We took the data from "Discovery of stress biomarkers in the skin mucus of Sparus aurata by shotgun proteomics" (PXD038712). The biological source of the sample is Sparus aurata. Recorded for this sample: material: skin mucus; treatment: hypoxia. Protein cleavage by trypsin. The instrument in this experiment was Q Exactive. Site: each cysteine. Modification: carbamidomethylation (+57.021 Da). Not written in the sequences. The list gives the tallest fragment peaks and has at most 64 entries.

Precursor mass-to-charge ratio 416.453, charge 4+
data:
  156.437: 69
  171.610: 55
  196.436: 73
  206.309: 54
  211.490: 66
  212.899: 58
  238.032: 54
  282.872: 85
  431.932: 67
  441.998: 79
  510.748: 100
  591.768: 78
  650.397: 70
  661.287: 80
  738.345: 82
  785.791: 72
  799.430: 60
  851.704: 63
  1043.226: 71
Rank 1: NVKTPESVSDHMYR
Probability: 0.60
Observed mass: 1661.783 Da
Assignments: 661.287 (y11^2+), 171.610 (b3^2+)